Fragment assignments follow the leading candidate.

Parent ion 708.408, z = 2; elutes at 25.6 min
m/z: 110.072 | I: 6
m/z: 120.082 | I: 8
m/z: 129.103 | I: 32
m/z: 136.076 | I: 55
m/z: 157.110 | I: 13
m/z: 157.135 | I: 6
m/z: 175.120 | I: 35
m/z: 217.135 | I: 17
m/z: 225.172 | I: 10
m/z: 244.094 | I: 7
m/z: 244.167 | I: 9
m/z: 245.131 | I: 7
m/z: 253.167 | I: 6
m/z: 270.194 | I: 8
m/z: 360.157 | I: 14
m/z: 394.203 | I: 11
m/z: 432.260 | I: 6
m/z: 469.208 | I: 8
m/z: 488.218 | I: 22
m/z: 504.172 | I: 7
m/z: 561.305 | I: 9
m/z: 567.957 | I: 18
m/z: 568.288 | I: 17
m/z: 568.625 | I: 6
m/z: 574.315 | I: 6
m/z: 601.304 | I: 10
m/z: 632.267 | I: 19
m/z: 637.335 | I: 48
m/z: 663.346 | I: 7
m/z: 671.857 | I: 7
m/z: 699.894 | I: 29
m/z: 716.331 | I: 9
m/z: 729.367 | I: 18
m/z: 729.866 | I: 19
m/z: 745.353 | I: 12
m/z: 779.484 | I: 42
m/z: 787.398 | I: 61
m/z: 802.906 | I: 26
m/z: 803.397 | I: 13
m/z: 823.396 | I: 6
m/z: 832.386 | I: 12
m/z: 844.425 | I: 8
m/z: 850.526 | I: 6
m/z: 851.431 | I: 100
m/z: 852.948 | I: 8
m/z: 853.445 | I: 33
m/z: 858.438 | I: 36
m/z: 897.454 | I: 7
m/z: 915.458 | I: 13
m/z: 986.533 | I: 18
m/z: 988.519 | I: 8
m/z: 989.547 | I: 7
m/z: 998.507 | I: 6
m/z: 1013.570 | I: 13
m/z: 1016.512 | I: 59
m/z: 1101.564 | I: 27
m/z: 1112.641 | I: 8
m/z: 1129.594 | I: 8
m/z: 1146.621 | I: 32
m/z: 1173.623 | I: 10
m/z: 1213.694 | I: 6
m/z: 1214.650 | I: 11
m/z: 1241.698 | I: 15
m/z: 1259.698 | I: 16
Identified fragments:
y1 +R: 175.12
y5: 637.34
y7 +AD: 823.40
y10 +PII: 1146.62
y11 +I: 1259.70
b2 +RI: 270.19
b7: 779.48
b8 +A: 850.53
b9 +Y: 1013.57
b10 +V: 1112.64
b11 +E: 1241.70
y1-H2O: 157.11
y10-NH3: 1129.59
b2-NH3: 253.17
a11: 1213.69
precursor-NH3^2: 699.89
imm(Y): 136.08
Leading candidate: RIPIIADAYVER, 0.99
Chemical formula: C64H106N18O18
Monoisotopic mass: 1414.7932 Da
Intensity explained: 30%
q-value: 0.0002
From protein: Valine--tRNA ligase (valS, A0A4P6HFE9)
Observed mass: 1414.801 Da
Residues whose order the peaks leave open: P3-I5, A6-D7

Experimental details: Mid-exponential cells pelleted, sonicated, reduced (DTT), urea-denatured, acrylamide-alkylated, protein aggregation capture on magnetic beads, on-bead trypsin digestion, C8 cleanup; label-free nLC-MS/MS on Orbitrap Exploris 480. Sample details: material: cells; genotype: wild type; treatment: electron donor: ethanol; dose: 20 mM; medium: sulfate basal medium with cobalt and vitamin B12; time: mid-exponential phase. Cleaved with trypsin. The measurements used Orbitrap Exploris 480 as the mass spectrometer and HCD for fragmentation.